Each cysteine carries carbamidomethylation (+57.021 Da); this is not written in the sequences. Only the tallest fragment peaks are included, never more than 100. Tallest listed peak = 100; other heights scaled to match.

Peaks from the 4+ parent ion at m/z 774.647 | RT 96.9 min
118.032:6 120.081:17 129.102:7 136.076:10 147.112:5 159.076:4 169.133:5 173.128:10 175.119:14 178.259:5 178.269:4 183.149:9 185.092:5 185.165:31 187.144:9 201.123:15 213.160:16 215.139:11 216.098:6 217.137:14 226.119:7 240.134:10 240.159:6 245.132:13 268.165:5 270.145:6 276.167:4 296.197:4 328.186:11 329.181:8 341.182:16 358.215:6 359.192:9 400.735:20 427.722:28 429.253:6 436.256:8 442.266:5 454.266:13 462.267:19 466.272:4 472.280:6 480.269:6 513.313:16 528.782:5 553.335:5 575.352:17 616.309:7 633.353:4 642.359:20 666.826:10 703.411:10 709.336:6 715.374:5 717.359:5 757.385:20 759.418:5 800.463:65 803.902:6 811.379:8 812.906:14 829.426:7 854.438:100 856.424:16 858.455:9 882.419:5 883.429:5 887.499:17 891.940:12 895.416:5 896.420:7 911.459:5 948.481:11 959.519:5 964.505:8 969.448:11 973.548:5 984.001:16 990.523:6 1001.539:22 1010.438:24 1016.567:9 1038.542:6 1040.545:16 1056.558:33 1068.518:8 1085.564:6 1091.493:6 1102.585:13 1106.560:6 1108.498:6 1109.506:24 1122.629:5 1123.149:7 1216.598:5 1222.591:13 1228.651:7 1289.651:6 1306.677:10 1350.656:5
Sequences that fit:
1) ASVTIVFDNTDKSNSPIGFTNSPQISVTR - fairly high, 90%
Modified residues: none | Theoretical neutral mass: 3094.5571 Da | Share of listed intensity explained: 28% | Bond coverage: 13 of 28 | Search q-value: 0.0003 | Protein's organism: Saccharomyces cerevisiae | Measured neutral mass: 3094.559 Da | Residues the ladder does not order: A1-S2, V3-T4, V6-I17, G18-F19, S26-V27
What each peak is: {"y1": 175.119, "y2": 276.167, "y4": 462.267, "y5": 575.352, "y6": 703.411, "y7": 800.463, "y7 2+": 400.735, "y8": 887.499, "y9": 1001.539, "y10": 1102.585, "y12": 1306.677, "b2": 159.076, "b4": 359.192, "b5": 472.280, "y10-NH3": 1085.564, "y12-NH3": 1289.651, "b3-H2O": 240.134, "b4-H2O": 341.182, "b5-H2O": 454.266, "b6-H2O": 553.335, "int. PIG": 268.165, "int. QIS": 329.181, "Imm-F": 120.081}

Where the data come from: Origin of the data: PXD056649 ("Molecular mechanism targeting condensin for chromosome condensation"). Species sampled: Saccharomyces cerevisiae. The digest was prepared with trypsin. The instrument used was Orbitrap Fusion Lumos.